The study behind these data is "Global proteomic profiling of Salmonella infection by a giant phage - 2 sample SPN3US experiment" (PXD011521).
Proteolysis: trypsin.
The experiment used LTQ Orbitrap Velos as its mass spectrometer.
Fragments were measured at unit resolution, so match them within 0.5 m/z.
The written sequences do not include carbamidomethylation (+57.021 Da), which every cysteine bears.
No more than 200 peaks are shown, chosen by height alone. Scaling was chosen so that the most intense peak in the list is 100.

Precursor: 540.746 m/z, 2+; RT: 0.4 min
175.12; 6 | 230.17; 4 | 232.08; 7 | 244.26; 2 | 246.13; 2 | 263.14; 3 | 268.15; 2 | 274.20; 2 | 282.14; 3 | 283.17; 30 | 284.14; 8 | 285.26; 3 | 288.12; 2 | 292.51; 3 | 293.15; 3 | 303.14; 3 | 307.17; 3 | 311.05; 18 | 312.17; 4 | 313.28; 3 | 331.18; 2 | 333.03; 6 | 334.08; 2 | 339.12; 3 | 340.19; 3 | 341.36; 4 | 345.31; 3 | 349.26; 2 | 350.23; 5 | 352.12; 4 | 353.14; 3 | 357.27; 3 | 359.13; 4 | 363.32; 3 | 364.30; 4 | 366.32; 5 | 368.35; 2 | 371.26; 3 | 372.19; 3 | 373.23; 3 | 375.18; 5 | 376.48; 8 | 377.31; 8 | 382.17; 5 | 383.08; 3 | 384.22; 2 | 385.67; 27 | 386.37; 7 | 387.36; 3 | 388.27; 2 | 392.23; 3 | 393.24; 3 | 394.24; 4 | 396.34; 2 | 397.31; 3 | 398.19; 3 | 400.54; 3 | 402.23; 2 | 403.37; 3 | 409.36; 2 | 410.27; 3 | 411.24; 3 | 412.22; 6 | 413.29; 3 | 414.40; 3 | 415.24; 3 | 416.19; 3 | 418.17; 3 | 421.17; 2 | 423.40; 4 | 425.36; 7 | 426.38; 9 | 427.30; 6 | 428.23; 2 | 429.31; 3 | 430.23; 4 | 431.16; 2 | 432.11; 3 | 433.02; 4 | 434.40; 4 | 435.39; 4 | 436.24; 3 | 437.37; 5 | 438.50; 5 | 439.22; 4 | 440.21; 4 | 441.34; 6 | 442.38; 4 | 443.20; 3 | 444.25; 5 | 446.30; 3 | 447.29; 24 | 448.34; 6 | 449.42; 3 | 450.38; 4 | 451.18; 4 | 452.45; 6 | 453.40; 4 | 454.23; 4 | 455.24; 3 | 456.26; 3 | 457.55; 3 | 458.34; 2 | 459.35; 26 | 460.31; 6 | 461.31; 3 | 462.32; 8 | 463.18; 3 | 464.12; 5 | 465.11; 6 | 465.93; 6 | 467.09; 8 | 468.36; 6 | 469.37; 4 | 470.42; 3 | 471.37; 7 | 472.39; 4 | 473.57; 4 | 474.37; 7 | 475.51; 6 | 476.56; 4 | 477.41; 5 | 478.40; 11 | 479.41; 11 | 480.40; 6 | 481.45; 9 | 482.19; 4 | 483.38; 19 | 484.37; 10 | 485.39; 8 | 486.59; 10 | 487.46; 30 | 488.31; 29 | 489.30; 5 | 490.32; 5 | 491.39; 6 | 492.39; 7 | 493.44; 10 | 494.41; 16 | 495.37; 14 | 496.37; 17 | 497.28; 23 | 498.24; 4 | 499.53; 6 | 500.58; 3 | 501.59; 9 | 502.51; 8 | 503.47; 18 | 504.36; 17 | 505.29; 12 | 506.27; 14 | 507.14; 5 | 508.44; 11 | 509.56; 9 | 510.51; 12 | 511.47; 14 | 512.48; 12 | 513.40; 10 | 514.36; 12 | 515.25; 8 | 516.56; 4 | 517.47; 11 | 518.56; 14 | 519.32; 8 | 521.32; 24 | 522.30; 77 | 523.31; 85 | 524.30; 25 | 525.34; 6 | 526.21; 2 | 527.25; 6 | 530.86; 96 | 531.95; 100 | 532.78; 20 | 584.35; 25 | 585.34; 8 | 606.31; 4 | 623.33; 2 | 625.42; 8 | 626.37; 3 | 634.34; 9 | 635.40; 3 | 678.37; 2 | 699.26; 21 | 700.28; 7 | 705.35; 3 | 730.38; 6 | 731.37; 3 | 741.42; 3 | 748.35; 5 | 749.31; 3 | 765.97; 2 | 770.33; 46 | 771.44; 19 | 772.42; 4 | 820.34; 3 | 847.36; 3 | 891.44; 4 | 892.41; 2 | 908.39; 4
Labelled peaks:
m/z 175.12: y1 +R
m/z 447.29: y4 +NTG
m/z 584.35: y5 +H
m/z 699.26: y6 +D
m/z 770.33: y7 +A
m/z 385.67: y7^2
m/z 459.35: y8^2 +F
m/z 311.05: b2 +YF
m/z 382.17: b3 +A
m/z 497.28: b4 +D
m/z 634.34: b5 +H
m/z 748.35: b6 +N
m/z 283.17: a2
m/z 531.95: p-18^2
m/z 448.34: y4 13C
m/z 498.24: b4 13C
m/z 585.34: y5 13C
m/z 635.40: b5 13C
m/z 700.28: y6 13C
m/z 749.31: b6 13C
m/z 771.44: y7 13C
Candidate sequences:
1. YFADHNTGR 99%
Modifications: none | Calculated mass: 1079.4785 Da | Share of listed intensity explained: 24% | Bond coverage: 7 of 8 | Order not shown by the fragments: T7-G8